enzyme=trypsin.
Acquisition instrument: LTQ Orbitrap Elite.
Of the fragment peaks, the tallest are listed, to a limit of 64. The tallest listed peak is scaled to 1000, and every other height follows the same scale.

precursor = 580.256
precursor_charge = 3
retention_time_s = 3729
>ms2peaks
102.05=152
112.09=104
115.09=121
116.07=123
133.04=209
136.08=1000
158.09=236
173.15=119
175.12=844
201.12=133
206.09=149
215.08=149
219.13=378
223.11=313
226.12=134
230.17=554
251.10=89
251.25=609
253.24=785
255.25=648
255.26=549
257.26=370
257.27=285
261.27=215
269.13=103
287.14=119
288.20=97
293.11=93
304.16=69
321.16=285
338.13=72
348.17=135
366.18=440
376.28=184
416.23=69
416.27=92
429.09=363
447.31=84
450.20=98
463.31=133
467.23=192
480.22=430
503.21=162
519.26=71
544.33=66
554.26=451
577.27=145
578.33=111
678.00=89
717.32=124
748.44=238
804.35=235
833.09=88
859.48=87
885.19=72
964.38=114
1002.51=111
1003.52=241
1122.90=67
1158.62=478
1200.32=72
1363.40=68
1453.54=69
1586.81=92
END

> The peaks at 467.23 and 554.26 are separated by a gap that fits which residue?
The two peaks differ by 87.03; this matches serine (S), residue mass 87.03.

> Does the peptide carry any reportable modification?
Yes, the following: carbamidomethylation on C8.

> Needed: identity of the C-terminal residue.
The residue is arginine (R).

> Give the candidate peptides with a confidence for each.
DLHNPPTC[+57.0215]SYSYER
Certainty: secure

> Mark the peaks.
102.05 immonium E, 112.09 immonium R-NH3, 133.04 immonium C(cam), 136.08 immonium Y, 158.09 y1-NH3, 175.12 y1, 201.12 a2, 287.14 y2-NH3, 304.16 y2, 338.13 internal SYS, 348.17 b3-H2O, 366.18 b3, 450.20 y3-NH3, 467.23 y3, 480.22 b4, 503.21 b9-NH3++, 554.26 y4, 577.27 b5, 717.32 y5, 804.35 y6, 964.38 y7

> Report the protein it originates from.
Kynurenine/alpha-aminoadipate aminotransferase, mitochondrial (A0A3Q2FW11), residues 93 to 106.